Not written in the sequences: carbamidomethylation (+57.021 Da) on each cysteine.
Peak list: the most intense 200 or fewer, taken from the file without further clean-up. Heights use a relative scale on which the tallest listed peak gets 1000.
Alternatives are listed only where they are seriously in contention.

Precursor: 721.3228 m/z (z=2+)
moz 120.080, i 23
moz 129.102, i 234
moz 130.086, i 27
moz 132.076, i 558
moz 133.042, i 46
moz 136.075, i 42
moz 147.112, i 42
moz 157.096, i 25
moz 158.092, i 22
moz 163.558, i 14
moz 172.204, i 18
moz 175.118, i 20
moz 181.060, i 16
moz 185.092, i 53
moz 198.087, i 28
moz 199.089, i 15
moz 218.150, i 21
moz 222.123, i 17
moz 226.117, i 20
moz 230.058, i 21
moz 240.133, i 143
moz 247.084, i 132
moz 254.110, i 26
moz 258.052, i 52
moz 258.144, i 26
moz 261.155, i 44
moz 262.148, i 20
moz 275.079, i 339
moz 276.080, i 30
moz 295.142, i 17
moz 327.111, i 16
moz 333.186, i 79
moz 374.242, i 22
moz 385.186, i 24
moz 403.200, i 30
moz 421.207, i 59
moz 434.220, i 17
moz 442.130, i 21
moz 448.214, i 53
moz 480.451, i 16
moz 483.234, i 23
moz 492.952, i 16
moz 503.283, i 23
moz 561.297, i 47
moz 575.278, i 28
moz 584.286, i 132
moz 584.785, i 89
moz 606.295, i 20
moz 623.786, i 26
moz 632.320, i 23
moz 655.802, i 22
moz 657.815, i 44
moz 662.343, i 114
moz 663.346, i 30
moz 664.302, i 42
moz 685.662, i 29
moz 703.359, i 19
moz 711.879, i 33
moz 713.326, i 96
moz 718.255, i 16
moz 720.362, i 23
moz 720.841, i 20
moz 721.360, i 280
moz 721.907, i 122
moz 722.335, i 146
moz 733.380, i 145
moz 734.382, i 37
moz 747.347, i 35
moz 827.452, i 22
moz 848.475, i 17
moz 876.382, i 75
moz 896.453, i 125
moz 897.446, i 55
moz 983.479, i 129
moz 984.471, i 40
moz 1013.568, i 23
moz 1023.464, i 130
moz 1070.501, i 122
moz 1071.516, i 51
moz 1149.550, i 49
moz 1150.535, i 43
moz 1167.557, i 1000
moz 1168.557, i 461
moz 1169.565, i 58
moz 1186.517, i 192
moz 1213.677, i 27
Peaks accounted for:
y(1)+ +R: 175.118
y(2)+ +S: 262.148
y(3)+ +A: 333.186
y(4)+ +D: 448.214
y(5)+ +L: 561.297
y(6)+ +T: 662.343
y(7)+ +A: 733.380
y(8)+ +Y: 896.453
y(9)+ +S: 983.479
y(10)+ +S: 1070.501
y(11)+ +P: 1167.557
y(11)++: 584.286
y(12)++ +C: 664.302
b(2)+ +NC: 275.079
y(1)-NH3+: 158.092
y(9)-H2O++: 483.234
y(11)-H2O+: 1149.550
y(11)-NH3+: 1150.535
y(11)-H2O++: 575.278
b(2)-NH3+: 258.052
b(4)-NH3+: 442.130
a(2)+: 247.084
int PS-CO: 157.096
int PS: 185.092
C(cam) immonium: 133.042
Y immonium: 136.075
b(2)+ 13C: 276.080
y(11)++ 13C: 584.785
y(6)+ 13C: 663.346
y(7)+ 13C: 734.382
y(11)+ 13C: 1168.557
y(11)+ 13C2: 1169.565
Shortlist:
1) NCPSSYATLDASR [0.99]
Modified residues: only the fixed ones | Formula: C58H92N18O23S | Calculated mass: 1440.6303 Da | Share of listed intensity explained: 54% | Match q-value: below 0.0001 | Organism: Caenorhabditis elegans | Residues the ladder does not order: none

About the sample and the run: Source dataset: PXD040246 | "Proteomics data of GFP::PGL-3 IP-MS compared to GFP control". The sample was obtained from Caenorhabditis elegans. The sample: material: embryos; treatment: heat stress (26 °C); extract: GFP-Trap immunoprecipitation. Digested with trypsin. Mass spectrometer Orbitrap Exploris 480, fragmentation HCD.